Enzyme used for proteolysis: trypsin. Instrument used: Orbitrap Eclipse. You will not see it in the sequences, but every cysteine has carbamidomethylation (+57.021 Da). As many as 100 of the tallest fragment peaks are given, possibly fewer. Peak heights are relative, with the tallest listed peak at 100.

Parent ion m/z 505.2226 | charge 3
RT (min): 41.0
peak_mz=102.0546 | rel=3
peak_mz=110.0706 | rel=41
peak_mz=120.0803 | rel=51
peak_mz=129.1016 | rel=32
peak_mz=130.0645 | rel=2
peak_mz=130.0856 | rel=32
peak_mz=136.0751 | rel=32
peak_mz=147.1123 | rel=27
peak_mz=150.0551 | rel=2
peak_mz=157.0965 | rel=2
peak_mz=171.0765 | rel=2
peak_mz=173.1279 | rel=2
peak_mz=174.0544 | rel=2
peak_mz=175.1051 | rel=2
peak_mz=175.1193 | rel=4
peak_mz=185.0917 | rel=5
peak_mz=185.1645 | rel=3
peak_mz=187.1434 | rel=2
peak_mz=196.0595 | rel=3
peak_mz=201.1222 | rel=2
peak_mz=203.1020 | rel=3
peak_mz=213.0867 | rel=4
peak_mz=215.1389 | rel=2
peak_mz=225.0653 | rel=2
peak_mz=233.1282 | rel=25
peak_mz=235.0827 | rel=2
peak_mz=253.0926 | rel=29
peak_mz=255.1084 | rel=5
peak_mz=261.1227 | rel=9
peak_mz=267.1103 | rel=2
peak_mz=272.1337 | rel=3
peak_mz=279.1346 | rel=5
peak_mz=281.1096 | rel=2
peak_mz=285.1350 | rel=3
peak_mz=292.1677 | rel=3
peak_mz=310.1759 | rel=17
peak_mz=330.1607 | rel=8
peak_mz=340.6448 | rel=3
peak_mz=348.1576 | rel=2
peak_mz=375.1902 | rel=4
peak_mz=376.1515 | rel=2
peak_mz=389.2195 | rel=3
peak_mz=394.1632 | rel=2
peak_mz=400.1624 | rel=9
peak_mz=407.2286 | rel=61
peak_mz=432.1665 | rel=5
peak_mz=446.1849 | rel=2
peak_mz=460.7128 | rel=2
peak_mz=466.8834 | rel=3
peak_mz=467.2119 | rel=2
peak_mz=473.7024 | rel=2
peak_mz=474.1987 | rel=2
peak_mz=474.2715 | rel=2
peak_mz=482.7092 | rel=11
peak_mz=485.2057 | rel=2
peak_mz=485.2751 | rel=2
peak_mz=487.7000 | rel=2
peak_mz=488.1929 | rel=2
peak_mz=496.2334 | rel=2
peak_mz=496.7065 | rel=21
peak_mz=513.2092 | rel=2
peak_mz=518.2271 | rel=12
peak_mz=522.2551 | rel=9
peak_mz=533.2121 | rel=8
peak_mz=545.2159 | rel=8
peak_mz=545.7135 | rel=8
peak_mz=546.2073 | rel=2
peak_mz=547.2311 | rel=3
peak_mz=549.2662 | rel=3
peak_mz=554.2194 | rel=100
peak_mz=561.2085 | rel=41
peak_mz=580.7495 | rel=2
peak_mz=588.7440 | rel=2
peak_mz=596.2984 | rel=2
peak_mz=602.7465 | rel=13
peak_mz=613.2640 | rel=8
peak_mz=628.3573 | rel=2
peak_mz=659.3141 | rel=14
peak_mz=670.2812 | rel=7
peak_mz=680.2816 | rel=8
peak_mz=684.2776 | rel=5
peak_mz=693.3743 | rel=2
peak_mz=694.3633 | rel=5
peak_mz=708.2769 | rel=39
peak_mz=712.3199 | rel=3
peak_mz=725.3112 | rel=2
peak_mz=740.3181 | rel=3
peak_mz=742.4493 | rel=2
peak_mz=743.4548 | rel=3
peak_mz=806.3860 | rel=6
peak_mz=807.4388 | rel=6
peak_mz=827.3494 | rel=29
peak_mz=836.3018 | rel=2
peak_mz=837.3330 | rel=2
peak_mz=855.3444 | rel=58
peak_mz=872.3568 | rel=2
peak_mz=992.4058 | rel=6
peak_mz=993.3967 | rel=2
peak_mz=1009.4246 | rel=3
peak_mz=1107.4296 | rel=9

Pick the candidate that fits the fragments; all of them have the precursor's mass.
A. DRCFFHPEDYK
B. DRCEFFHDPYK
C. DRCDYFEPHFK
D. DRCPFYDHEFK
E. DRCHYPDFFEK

B, DRCEFFHDPYK. Totals of matched b and y ions: 6 for A, 19 for B, 4 for C, 4 for D and 4 for E.

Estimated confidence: secure
Labelled peaks: immonium E (102.0546) | immonium H (110.0706) | immonium F (120.0803) | y1-18 (129.1016) | y1-17 (130.0856) | immonium Y (136.0751) | y1 (147.1123) | int. DP-28 (185.0917) | int. DP (213.0867) | int. PY-28 (233.1282) | int. HD (253.0926) | b2-17 (255.1084) | int. PY (261.1227) | b2 (272.1337) | b4^2+ (281.1096) | int. FH (285.1350) | y2-18 (292.1677) | y2 (310.1759) | y5^2+ (330.1607) | int. DPY (376.1515) | y3-18 (389.2195) | int. FHD (400.1624) | y3 (407.2286) | b3 (432.1665) | int. RCE (446.1849) | y10^3+ (466.8834) | b7-18^2+ (487.7000) | b7-17^2+ (488.1929) | b7^2+ (496.7065) | int. HDPY (513.2092) | y4 (522.2551) | a4 (533.2121) | b8-18^2+ (545.2159) | b8-18^2+ isotope (545.7135) | int. FFHD (547.2311) | b8^2+ (554.2194) | b4 (561.2085) | b9^2+ (602.7465) | y5 (659.3141) | a5 (680.2816) | b10^2+ (684.2776) | b5 (708.2769) | y6 (806.3860) | a6 (827.3494) | b6-18 (837.3330) | b6 (855.3444) | b7 (992.4058) | b8 (1107.4296)